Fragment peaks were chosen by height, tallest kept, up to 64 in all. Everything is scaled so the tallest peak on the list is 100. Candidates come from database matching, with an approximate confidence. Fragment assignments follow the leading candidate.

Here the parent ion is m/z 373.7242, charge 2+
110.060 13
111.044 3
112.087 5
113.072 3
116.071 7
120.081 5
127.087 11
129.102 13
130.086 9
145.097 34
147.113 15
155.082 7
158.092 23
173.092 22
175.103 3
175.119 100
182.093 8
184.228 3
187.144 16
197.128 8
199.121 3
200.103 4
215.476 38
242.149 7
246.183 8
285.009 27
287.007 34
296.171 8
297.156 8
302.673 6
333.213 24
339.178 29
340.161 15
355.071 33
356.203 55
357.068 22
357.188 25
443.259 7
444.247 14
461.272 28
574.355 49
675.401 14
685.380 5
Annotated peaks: {"y1": 147.113, "y2": 246.183, "y3": 333.213, "y4": 461.272, "y5": 574.355, "y6": 675.401, "b2": 173.092, "y1-18": 129.102, "y1-17": 130.086, "y4-18": 443.259, "y4-17": 444.247, "b2-18": 155.082, "a2": 145.097}
Proposed sequence: ATIQSVK
Estimated confidence: 99%
Modifications: none
Molecular formula: C32H59N9O11
Calculated monoisotopic mass: 745.4334 Da
Explained intensity: 31%
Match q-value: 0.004
Observed mass: 745.434 Da

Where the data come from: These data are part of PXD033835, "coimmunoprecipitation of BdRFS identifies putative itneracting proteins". The sample material stems from Brachypodium distachyon. Recorded for this sample: material: leaf; health: healthy; extract: co-immunoprecipitation eluate, in-gel trypsin digest. Peptides were generated by digestion with trypsin. Spectrometer: Q Exactive HF. Fragments with a clear isotope pattern were recalculated as singly charged ions.